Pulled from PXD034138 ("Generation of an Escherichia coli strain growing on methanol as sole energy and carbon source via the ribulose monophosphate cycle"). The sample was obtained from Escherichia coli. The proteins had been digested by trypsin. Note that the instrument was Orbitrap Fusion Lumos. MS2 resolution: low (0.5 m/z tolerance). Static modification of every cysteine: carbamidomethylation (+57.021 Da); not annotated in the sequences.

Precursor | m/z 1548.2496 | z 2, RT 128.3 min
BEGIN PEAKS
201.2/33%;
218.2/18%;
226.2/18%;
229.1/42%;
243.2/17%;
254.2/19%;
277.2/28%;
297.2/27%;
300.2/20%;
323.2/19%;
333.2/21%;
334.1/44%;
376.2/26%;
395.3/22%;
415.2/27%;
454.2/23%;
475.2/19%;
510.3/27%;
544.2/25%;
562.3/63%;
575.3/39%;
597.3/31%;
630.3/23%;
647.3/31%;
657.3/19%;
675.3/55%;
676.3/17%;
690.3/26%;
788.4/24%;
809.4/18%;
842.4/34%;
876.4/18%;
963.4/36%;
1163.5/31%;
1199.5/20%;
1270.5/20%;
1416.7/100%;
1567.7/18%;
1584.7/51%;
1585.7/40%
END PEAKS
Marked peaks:
- 218.2: y2
- 333.2: y3
- 575.3: y5
- 690.3: y6
- 876.4: y7
- 963.4: y8
- 1163.5: y10
- 1416.7: y13
- 1584.7: y15
- 229.1: b2
- 376.2: b3
- 562.3: b5
- 675.3: b6
- 788.4: b7
- 1567.7: y15-NH3
- 544.2: b5-H2O
- 657.3: b6-H2O
- 201.2: a2
- 647.3: a6
- 676.3: b6 iso1
- 1585.7: y15 iso1
Call: DLFEGLLVSDLDGHPAPGVAESWDNKDAK [99%]
Modified residues: none
Precursor mass error: -1.2 ppm
Share of listed intensity explained: 62%
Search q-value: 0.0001
Organism: Escherichia coli
Precursor neutral mass: 3094.485 Da